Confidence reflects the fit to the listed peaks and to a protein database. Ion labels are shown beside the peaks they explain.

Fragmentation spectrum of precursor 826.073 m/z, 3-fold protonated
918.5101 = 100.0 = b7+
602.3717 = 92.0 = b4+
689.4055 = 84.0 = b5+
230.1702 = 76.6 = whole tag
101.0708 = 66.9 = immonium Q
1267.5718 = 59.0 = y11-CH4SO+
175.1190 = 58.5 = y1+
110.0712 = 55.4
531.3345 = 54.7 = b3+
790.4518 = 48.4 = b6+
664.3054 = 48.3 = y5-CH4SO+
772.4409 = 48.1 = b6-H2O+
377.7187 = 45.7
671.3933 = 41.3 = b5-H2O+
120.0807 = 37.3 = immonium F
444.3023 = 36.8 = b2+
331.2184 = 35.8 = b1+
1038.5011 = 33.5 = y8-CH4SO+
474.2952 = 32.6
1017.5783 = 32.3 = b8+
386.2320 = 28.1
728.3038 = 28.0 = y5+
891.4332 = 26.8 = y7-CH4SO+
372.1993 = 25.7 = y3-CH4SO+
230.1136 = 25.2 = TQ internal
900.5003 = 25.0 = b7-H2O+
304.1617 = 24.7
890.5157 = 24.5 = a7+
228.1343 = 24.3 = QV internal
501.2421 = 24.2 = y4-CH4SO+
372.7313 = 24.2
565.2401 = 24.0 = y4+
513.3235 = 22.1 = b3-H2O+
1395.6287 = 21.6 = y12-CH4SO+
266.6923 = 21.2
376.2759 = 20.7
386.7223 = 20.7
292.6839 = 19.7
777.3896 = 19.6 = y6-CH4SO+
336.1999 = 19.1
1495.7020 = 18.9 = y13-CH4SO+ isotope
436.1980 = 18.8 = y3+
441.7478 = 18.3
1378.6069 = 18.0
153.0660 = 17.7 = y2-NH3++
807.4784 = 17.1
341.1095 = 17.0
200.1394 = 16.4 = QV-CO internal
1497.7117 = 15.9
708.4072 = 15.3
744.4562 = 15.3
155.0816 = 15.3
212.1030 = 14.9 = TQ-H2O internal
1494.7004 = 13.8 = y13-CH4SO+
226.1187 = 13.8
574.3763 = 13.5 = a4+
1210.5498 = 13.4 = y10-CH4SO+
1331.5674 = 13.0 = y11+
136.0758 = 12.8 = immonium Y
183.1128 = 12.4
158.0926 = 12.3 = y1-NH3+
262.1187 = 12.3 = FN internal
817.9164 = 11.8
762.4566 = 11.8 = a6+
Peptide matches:
1. (tmt)-TISASTQVQGGDFNLYENM(ox)R (99%)
Explained intensity: 75%
Cleavages seen: 13 of 19
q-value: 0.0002
Protein match: Dihydropyrimidinase-related protein 5 (Dpysl5, Q9JHU0)
Position in protein: 412-431
Species: Rattus norvegicus
Precursor neutral mass: 2475.197 Da
Order not shown by the fragments: G10-L15, N18-M19

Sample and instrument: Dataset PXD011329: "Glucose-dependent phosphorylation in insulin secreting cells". Material from Rattus norvegicus was analysed. Experimental condition: strain: INS-1E; material: cell lysate; medium: Krebs-Ringer bicarbonate HEPES buffer; extract: TiO2 phosphopeptide-enriched; multiplexed conditions: high glucose 16.7 mM and low glucose 2.5 mM at 5, 30 and 60 min. The enzyme used for digestion was trypsin. Mass spectrometer used: LTQ Orbitrap Elite.